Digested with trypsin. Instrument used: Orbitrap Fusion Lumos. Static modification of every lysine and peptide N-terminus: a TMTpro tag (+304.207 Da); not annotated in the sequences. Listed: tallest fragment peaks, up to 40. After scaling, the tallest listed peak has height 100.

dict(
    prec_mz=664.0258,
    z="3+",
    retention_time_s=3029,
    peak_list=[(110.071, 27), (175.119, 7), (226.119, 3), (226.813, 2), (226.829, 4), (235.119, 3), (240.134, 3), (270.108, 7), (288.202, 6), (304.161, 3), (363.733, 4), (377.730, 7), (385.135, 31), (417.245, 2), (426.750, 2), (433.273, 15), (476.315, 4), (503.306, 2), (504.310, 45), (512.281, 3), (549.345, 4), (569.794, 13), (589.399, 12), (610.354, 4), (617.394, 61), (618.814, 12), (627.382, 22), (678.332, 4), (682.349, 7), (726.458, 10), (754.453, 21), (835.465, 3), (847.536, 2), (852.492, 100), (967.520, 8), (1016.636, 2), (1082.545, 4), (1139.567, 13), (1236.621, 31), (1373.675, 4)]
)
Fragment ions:
y7 852.49
b3 617.39
b2 504.31
y11 1236.62
internal PGDD 385.14
immonium H 110.07
y5 627.38
b4 754.45
b1 433.27
y10 1139.57
b8^2+ 569.79
a3 589.40
y11^2+ 618.81
a4 726.46
y8 967.52
b4^2+ 377.73
b10^2+ 682.35
y1 175.12
internal PGD 270.11
y5-NH3 610.35
a2 476.32
y12-H2O^2+ 678.33
y9 1082.55
y12 1373.68
b7^2+ 512.28
y7-NH3 835.47
internal PQ 226.12
y2 304.16
internal HP 235.12
y3 417.25
y7^2+ 426.75
Sequence: QAIHPGDDPQPLIER 99%
Mods: only the fixed ones
Elemental formula: C81[13C]7H141N23[15N]2O27
Theoretical neutral mass: 1989.0604 Da
Error: -2.4 ppm
Intensity explained: 94%
Cleavages seen: 12 of 14
Residues whose order the peaks leave open: P9-Q10, P11-L12